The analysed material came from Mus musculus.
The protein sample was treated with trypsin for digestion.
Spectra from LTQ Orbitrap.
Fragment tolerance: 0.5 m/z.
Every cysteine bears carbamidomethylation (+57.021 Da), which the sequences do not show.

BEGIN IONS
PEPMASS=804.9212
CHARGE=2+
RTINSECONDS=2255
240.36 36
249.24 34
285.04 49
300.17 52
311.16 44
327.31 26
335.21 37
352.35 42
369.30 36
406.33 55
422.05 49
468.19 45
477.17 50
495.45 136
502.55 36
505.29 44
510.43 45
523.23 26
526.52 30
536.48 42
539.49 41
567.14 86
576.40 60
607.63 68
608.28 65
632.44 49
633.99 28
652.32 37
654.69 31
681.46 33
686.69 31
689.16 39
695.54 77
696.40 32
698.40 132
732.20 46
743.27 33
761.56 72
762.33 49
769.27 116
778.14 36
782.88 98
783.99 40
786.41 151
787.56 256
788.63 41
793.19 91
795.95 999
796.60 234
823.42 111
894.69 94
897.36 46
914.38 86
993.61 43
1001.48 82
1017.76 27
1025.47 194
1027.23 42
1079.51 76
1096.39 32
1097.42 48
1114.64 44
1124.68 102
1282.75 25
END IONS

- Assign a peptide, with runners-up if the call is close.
  QQEVVMAGASLPASSK[+6.0201] (prob. 99%)

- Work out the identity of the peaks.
  327.31 -> y3; 369.30 -> b3-17; 468.19 -> b4-17; 495.45 -> y5; 567.14 -> b5-17; 608.28 -> y6; 695.54 -> y7; 696.40 -> y7 13C; 698.40 -> b6-17; 769.27 -> b7-17; 786.41 -> b7; 795.95 -> prec-18^2; 823.42 -> y9; 894.69 -> y10; 897.36 -> b9-17; 914.38 -> b9; 1001.48 -> b10; 1025.47 -> y11; 1114.64 -> b11; 1124.68 -> y12; 1282.75 -> b13